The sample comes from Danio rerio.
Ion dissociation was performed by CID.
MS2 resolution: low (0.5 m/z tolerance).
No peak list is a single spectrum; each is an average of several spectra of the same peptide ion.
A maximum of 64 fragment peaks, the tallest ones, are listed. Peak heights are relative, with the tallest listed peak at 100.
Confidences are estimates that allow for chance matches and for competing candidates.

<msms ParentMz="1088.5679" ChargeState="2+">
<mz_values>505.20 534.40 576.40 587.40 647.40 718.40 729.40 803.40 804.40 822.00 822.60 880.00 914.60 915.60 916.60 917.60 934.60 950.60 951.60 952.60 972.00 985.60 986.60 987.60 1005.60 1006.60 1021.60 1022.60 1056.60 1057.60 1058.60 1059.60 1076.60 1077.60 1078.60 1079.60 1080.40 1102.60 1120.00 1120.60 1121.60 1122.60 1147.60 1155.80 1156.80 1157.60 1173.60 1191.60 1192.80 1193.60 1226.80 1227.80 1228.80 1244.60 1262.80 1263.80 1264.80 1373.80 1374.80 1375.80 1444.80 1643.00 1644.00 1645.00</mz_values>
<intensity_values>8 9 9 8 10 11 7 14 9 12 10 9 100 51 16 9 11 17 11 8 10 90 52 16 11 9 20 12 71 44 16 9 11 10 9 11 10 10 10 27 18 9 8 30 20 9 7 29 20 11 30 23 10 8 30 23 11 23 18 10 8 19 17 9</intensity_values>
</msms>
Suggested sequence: AYLADPTAFAVAAPVAAATEQK
Estimated confidence: secure
Other contenders: none
Modified residues: none; Elemental formula: C99H154N24O31; Calculated mass: 2175.1212 Da; Cleavages seen: 11 of 21; Protein: Large ribosomal subunit protein uL10 (rplp0, Q9PV90); Residues: 270-291
Interpreted peaks: {"534.40": "b_5", "576.40": "y_5", "647.40": "y_6", "718.40": "y_7", "803.40": "b_8", "804.40": "b_8 isotope", "822.00": "y_17++", "914.60": "y_9", "915.60": "y_9 isotope", "950.60": "b_9", "951.60": "b_9 isotope", "985.60": "y_10", "986.60": "y_10 isotope", "1021.60": "b_10", "1022.60": "b_10 isotope", "1056.60": "y_11", "1057.60": "y_11 isotope", "1079.60": "prec-H2O++", "1102.60": "b_11-H2O", "1120.60": "b_11", "1121.60": "b_11 isotope", "1155.80": "y_12", "1156.80": "y_12 isotope", "1173.60": "b_12-H2O", "1191.60": "b_12", "1226.80": "y_13", "1227.80": "y_13 isotope", "1244.60": "b_13-H2O", "1262.80": "b_13", "1263.80": "b_13 isotope", "1373.80": "y_14", "1374.80": "y_14 isotope", "1444.80": "y_15", "1643.00": "y_17", "1644.00": "y_17 isotope"}